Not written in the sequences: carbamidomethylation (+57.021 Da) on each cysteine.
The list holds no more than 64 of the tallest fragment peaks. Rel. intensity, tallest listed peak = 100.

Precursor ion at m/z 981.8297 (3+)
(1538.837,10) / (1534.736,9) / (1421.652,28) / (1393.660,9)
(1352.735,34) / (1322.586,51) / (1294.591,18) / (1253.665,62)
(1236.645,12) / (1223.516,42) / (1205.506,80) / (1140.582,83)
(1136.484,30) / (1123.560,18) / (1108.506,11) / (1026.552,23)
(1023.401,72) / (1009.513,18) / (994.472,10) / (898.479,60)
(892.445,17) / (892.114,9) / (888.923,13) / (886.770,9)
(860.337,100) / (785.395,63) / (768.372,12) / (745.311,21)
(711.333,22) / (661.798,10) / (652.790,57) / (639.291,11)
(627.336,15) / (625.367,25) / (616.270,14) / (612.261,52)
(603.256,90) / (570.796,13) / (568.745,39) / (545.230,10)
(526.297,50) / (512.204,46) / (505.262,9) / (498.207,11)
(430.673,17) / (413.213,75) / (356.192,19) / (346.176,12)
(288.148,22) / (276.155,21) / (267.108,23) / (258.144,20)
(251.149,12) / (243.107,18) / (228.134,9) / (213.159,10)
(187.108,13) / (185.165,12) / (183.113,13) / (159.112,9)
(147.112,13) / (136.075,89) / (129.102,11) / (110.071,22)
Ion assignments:
  147.11 y(1) +K
  1009.51 y(8)
  505.26 y(8)++
  1123.56 y(9) +N
  1236.65 y(10) +I
  129.10 y(1)-H2O
  110.07 imm. H
  136.08 imm. Y
Potential peptides:
1. TCKMSQLERNIETIINTFHQYSVK with an M+3 precursor | 60%
Observed mass: 2942.467 Da (M+3 peak)

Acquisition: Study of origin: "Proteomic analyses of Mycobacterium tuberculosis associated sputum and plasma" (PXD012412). The study's record names Mycobacterium tuberculosis and Homo sapiens. Proteins digested by filter-aided sample preparation (FASP) with trypsin; shotgun LC-MS/MS on an Ultimate 3000 nano-LC coupled to a Q Exactive mass spectrometer, data-dependent acquisition. Sample conditions: extract: FASP tryptic digest. Proteins were digested with trypsin. Fragmentation by HCD; spectra measured on Q Exactive.